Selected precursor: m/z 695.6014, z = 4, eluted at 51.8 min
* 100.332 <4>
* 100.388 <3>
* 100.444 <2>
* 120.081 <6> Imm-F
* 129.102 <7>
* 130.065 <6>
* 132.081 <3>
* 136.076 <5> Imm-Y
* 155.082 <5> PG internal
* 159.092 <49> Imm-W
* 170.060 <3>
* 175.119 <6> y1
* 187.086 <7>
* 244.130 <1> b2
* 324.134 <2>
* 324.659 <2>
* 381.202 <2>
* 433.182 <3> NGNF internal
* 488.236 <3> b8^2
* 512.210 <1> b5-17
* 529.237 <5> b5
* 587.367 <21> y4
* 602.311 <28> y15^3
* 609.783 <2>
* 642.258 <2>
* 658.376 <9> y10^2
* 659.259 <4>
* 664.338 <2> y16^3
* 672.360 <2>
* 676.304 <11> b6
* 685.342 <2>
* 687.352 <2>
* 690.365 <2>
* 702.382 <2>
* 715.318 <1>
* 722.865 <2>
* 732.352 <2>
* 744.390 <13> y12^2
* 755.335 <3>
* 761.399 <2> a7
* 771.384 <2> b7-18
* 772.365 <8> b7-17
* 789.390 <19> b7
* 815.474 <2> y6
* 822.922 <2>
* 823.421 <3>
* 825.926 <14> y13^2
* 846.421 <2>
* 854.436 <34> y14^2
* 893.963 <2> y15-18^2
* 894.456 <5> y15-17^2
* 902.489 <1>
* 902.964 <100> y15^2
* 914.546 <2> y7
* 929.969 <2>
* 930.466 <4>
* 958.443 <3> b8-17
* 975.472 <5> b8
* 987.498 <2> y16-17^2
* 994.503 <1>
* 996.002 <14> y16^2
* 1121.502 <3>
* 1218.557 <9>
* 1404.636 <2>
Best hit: DKNGNFIWPGYGDNMRVLDWILR - 98%
Error: +2.3 ppm; Backbone bonds with an ion: 13 of 22; From protein: Phosphoenolpyruvate carboxykinase [GTP] (pckG, B2URF0)

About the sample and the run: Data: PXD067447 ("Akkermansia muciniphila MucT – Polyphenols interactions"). The material is from Akkermansia muciniphila ATCC BAA-835. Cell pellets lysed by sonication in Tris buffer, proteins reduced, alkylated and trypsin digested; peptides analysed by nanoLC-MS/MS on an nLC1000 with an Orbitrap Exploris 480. Recorded for this sample: strain: MucT (ATCC BAA-835); material: cells; medium: basal medium; treatment: vehicle control; time: 12 h. The protease here was trypsin. Instrument used: Orbitrap Exploris 480. Fragmentation used: HCD.